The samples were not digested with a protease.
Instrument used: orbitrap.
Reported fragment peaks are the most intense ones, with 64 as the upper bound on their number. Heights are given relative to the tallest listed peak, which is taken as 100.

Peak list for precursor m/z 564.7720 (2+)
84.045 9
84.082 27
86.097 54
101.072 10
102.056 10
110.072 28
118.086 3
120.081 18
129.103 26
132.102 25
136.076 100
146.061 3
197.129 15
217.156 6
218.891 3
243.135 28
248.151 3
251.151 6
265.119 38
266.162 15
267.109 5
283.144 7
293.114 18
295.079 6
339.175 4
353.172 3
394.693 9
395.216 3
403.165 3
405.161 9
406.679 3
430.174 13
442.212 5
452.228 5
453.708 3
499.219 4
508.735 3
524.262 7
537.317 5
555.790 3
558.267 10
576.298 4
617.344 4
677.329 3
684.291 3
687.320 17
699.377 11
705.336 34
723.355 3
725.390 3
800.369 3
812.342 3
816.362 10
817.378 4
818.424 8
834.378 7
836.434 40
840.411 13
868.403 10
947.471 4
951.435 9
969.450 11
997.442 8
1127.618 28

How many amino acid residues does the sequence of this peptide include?
The peptide has 8 residues.

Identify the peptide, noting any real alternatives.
{"YEHKFYEI": "near certain, 99%"}

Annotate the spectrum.
- 84.045: Imm-E-H2O
- 84.082: Imm-K-NH3
- 86.097: Imm-L/I
- 102.056: Imm-E
- 110.072: Imm-H
- 120.081: Imm-F
- 132.102: y1
- 136.076: Imm-Y
- 243.135: y2-H2O
- 265.119: a2
- 266.162: internal HK
- 267.109: internal EH
- 293.114: b2
- 353.172: b5(2+)
- 430.174: b3
- 499.219: b7(2+)
- 558.267: b4
- 576.298: internal HKFY
- 687.320: b5-H2O
- 699.377: y5
- 705.336: b5
- 818.424: y6-H2O
- 836.434: y6
- 840.411: a6
- 868.403: b6
- 947.471: y7-H2O
- 969.450: a7
- 997.442: b7

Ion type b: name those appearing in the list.
b2, b3, b4, b5, b6 and b7.

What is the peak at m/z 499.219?
That's b7(2+) at m/z 499.219, in other words the first 7 residues (YEHKFYE), charge 2+.

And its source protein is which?
Spatacsin (SPG11, Q96JI7), residues 2416 to 2423.

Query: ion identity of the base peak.
Identity of m/z 136.076: Imm-Y - the immonium ion of tyrosine.